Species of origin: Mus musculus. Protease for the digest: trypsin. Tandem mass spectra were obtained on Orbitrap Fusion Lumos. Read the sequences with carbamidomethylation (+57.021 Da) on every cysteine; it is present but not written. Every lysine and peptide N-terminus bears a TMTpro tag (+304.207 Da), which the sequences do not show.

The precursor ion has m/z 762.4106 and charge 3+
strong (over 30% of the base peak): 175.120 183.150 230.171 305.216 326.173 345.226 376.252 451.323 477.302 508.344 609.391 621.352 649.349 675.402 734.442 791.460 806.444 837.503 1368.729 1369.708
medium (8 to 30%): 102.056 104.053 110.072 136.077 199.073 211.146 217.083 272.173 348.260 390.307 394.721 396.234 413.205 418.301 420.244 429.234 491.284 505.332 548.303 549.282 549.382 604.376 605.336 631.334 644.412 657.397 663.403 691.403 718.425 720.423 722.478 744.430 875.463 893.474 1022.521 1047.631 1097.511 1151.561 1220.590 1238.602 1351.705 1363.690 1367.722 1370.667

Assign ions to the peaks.
609.391 is y3+; 508.344 is y2+; 477.302 is b2+; 326.173 is internal PLD; 675.402 is b4+; 451.323 is y1+; 376.252 is b1+; 305.216 is cleaved tag; 806.444 is b5+; 837.503 is y5+; 657.397 is b4-H2O+; 104.053 is imm M; 102.056 is imm E; 722.478 is y4+; 1022.521 is b7+; 1151.561 is b8+; 413.205 is internal SPLD; 1047.631 is y7+; 1220.590 is b9-H2O+; 893.474 is b6+; 875.463 is b6-H2O+; 348.260 is a1+; 1238.602 is b9+

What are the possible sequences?
ATPTMSEESPLDLTGK (confidence 90%)

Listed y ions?
y1, y2, y3, y4, y5 and y7.

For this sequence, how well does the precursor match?
Calculated m/z 762.4112 implies an error of -0.8 ppm.

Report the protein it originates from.
Signal-induced proliferation-associated 1-like protein 3 (Sipa1l3, G3X9J0), residues 1697 to 1712.